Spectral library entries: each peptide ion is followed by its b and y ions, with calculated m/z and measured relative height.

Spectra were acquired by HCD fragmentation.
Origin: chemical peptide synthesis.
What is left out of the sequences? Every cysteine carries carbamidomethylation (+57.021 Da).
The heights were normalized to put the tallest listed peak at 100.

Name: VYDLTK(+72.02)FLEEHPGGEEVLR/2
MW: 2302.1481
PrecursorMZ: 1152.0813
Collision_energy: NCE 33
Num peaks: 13
175.119 41 y1
263.139 9 b2
378.166 34 b3
387.271 7 y3
516.314 6 y4
759.400 8 y7
856.436 100 y14^2
856.452 100 y8
993.511 25 y9
1122.554 22 y10
1251.596 22 y11
1364.680 20 y12
1511.749 29 y13

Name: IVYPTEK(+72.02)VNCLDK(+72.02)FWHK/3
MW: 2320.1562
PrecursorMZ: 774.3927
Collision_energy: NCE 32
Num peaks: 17
147.113 15 y1
213.160 100 b2
284.172 36 y2
409.221 2 y5^2
470.251 11 y3
473.276 1 b4
523.277 3 y7^2
617.319 24 y4
703.366 3 b6
752.871 10 b12^2
809.906 2 y11^2
817.436 8 y5
852.929 3 b13^2
874.427 2 y12^2
932.462 30 y6
1045.547 6 y7
1116.594 2 b9

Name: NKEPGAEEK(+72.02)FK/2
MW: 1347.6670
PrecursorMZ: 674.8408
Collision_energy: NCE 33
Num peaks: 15
147.113 6 y1
243.145 31 b2
294.181 4 y2
372.188 44 b3
489.251 7 y8^2
494.297 9 y3
617.819 1 y10^2
623.340 6 y4
726.342 8 b7
752.383 5 y5
823.420 3 y6
855.384 3 b8
880.441 10 y7
977.494 100 y8
1106.536 14 y9

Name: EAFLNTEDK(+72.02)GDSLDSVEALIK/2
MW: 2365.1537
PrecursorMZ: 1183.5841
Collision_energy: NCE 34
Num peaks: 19
147.113 29 y1
201.087 100 b2
260.197 40 y2
348.155 92 b3
373.281 25 y3
444.318 59 y4
461.239 10 b4
573.361 54 y5
672.429 18 y6
759.461 48 y7
874.488 41 y8
987.572 11 y9
1074.604 31 y10
1189.631 17 y11
1246.652 79 y12
1446.769 27 y13
1561.796 18 y14
1690.838 13 y15
1791.886 11 y16

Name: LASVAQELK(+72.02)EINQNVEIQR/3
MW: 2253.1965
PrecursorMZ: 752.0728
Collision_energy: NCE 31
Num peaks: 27
175.119 61 y1
185.128 44 b2
303.178 44 y2
371.229 12 b4
416.262 37 y3
442.266 3 b5
506.787 4 b9^2
545.304 100 y4
557.304 12 y9^2
570.325 16 b6
571.309 5 b10^2
644.373 64 y5
721.884 2 y11^2
748.901 10 b13^2
758.416 81 y6
812.451 9 b8
842.947 11 y13^2
855.457 15 b15^2
886.474 79 y7
976.520 41 b17^2
1000.517 93 y8
1012.567 8 b9
1113.601 29 y9
1141.610 8 b10
1242.644 57 y10
1254.694 2 b11
1442.760 12 y11

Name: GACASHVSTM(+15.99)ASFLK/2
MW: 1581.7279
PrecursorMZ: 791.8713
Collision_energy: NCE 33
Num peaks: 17
129.066 9 b2
147.113 100 y1
260.197 95 y2
289.096 9 b3
407.265 51 y3
494.297 42 y4
565.334 23 y5
568.792 26 y10^2
612.308 15 y11^2
647.827 9 y12^2
712.370 8 y6
813.417 13 y7
900.450 98 y8
999.518 68 y9
1136.577 40 y10
1223.609 36 y11
1294.646 15 y12

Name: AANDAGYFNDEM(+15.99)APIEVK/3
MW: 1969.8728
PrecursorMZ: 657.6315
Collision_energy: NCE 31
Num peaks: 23
143.081 46 b2
147.113 82 y1
246.181 46 y2
257.124 20 b3
293.184 30 y5^2
328.703 6 y6^2
372.151 34 b4
375.224 48 y3
443.188 19 b5
466.742 2 y8^2
488.308 25 y4
500.210 16 b6
585.361 100 y5
654.811 1 y11^2
656.398 69 y6
663.273 11 b7
736.342 2 y12^2
800.372 1 y14^2
803.433 39 y7
932.476 9 y8
1039.412 1 b10
1047.503 6 y9
1161.546 2 y10

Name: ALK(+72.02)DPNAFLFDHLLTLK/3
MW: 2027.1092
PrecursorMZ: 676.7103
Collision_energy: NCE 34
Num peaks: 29
147.113 39 y1
185.128 36 b2
260.197 26 y2
361.245 49 y3
362.739 8 y6^2
385.245 55 b3
474.329 29 y4
493.787 4 y8^2
500.271 18 b4
550.329 6 y9^2
587.413 20 y5
623.863 6 y10^2
659.382 15 y11^2
711.367 14 b6
716.403 10 y12^2
724.472 51 y6
764.930 87 y13^2
782.404 18 b7
822.443 32 y14^2
839.499 37 y7
922.501 6 y15^2
929.473 6 b8
986.567 100 y8
1099.651 83 y9
1246.719 65 y10
1317.757 37 y11
1431.799 15 y12
1528.852 24 y13
1643.879 5 y14

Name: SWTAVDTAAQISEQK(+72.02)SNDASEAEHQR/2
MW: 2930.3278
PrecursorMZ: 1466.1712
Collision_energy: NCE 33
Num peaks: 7
175.119 73 y1
274.119 72 b2
440.236 97 y3
769.359 74 y6
927.428 93 y8
1243.530 100 y11
1787.779 88 y15

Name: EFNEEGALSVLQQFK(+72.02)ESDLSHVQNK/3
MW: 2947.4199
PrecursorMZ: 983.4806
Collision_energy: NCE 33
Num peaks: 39
147.113 14 y1
261.156 59 y2
277.118 49 b2
313.174 2 y5^2
389.214 59 y3
391.161 41 b3
413.233 3 y7^2
488.283 60 y4
520.204 27 b4
578.783 5 y10^2
625.342 69 y5
649.246 7 b5
678.841 9 y11^2
706.268 4 b6
712.374 79 y6
752.376 13 y12^2
777.305 7 b7
816.405 8 y13^2
825.458 59 y7
880.434 12 y14^2
890.389 4 b8
936.976 40 y15^2
940.485 37 y8
986.510 18 y16^2
1027.517 98 y9
1030.026 34 y17^2
1086.568 22 y18^2
1122.087 9 y19^2
1150.598 28 y20^2
1156.559 100 y10
1215.119 13 y21^2
1280.614 8 b22^2
1336.662 6 y23^2
1356.675 87 y11
1503.744 88 y12
1631.802 40 y13
1759.861 25 y14
1872.945 25 y15
1972.013 4 y16

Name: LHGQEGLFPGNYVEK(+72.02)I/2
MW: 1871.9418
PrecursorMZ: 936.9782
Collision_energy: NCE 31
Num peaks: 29
132.102 5 y1
251.150 29 b2
308.172 9 b3
332.218 71 y2
436.230 13 b4
461.261 23 y3
560.329 1 y4
565.273 12 b5
575.786 1 b11^2
622.294 17 b6
626.335 3 y10^2
657.317 10 b12^2
706.852 1 b13^2
723.392 1 y5
735.378 51 b7
837.435 4 y6
882.447 100 b8
894.457 2 y7
979.500 1 b9
991.509 46 y8
1036.521 3 b10
1138.578 10 y9
1150.564 10 b11
1251.662 2 y10
1308.683 2 y11
1313.627 11 b12
1412.696 11 b13
1437.726 1 y12
1541.738 8 b14

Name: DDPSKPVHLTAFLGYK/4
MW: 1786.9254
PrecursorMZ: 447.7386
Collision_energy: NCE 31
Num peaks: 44
147.113 73 y1
155.592 1 y2^2
184.102 4 y3^2
231.061 22 b2
240.644 7 y4^2
272.124 1 b5^2
310.176 18 y2
314.179 6 y5^2
328.114 1 b3
364.189 1 b10^3
367.198 100 y3
370.185 2 b7^2
400.221 1 y7^2
415.146 2 b4
415.905 1 y11^3
438.714 20 b8^2
458.603 1 y12^3
480.282 47 y4
495.256 8 b9^2
519.964 16 y14^3
525.293 5 y9^2
543.241 3 b5
545.780 22 b10^2
558.307 6 y15^3
574.827 1 y10^2
581.299 32 b11^2
623.353 12 y11^2
627.350 6 y5
654.833 10 b12^2
687.401 5 y12^2
698.387 5 y6
711.375 3 b13^2
730.917 7 y13^2
739.362 7 b7
779.443 1 y14^2
799.435 13 y7
876.421 5 b8
912.519 5 y8
989.505 1 b9
1049.578 1 y9
1090.553 1 b10
1148.646 1 y10
1161.590 1 b11
1245.699 1 y11

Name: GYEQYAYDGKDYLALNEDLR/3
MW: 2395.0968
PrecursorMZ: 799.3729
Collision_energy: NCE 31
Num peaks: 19
175.119 25 y1
221.092 2 b2
288.203 49 y2
350.135 1 b3
403.230 7 y3
415.722 1 y7^2
472.264 1 y8^2
532.273 6 y4
553.796 1 y9^2
646.315 33 y5
675.357 1 y11^2
703.867 1 y12^2
712.294 1 b6
759.400 40 y6
830.437 100 y7
943.521 32 y8
1106.584 13 y9
1111.500 1 b19^2
1221.611 13 y10